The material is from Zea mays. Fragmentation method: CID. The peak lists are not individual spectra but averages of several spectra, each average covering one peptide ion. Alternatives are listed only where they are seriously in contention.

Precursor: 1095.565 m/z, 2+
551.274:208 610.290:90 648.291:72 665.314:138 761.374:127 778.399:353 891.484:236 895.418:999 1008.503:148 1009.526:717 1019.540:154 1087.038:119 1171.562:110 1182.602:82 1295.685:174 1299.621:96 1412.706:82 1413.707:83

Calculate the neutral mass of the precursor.
2189.115 Da. Working: subtract the proton mass 1.00728 from the m/z, then multiply by 2.

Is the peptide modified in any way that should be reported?
No, nothing to report.

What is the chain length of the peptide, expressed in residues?
Residue count: 19.

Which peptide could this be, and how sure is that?
GDPPALNIIQYIPSTYNWK
Probability correct: 99%

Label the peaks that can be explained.
551.274 = b6 | 610.290 = y4 | 648.291 = b7-NH3 | 665.314 = b7 | 761.374 = b8-NH3 | 778.399 = b8 | 891.484 = b9 | 895.418 = y7 | 1008.503 = y8 | 1009.526 = y17²⁺ | 1019.540 = b10 | 1087.038 = prec-NH3²⁺ | 1171.562 = y9 | 1182.602 = b11 | 1295.685 = b12 | 1299.621 = y10 | 1412.706 = y11 | 1413.707 = y11 isotope

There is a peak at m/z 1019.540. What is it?
The peak at m/z 1019.540 is the ion b10, which here means the first 10 residues (GDPPALNIIQ), charge 1+.

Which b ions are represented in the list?
b6, b7, b8, b9, b10, b11 and b12.